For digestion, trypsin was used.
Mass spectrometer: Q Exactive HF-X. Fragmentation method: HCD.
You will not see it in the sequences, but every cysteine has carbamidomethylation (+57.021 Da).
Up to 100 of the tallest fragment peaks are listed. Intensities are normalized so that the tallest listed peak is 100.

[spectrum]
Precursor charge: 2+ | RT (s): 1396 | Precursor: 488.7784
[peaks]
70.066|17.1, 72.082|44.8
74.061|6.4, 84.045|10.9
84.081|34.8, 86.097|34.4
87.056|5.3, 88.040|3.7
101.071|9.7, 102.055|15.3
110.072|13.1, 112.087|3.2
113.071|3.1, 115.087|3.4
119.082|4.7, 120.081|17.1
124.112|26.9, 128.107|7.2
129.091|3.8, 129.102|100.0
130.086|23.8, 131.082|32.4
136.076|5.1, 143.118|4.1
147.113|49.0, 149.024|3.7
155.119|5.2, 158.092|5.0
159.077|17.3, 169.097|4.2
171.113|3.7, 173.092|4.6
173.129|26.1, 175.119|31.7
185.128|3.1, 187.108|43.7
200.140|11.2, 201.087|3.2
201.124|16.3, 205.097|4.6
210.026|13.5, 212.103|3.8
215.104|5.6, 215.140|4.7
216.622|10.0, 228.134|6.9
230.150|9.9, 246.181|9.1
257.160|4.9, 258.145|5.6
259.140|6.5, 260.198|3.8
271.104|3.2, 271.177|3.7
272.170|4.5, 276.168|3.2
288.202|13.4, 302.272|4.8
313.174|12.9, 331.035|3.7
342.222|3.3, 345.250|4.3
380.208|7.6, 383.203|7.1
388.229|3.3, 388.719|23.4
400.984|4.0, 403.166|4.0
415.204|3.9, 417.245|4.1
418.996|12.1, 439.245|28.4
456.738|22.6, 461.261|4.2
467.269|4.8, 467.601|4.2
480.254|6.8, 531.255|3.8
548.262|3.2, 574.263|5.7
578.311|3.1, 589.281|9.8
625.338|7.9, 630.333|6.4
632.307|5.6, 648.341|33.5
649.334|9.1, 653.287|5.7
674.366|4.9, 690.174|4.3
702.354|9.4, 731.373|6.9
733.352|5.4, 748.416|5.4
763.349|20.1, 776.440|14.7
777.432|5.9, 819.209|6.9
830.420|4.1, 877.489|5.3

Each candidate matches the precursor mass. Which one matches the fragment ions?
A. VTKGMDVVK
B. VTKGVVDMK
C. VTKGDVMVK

Answer: A

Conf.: very high, 99%
Fragment assignments: imm. V at 72.082, imm. T at 74.061, imm. K-NH3 at 84.081, imm. D at 88.040, y1-H2O at 129.102, y1-NH3 at 130.086, y1 at 147.113, a2 at 173.129, b2 at 201.124, y2 at 246.181, b5++ at 259.140, y3 at 345.250, y7-NH3++ at 380.208, y7++ at 388.719, GMDV internal at 403.166, y8++ at 439.245, y6-H2O at 630.333, b6 at 632.307, y6 at 648.341, b7 at 731.373, y7 at 776.440, y8 at 877.489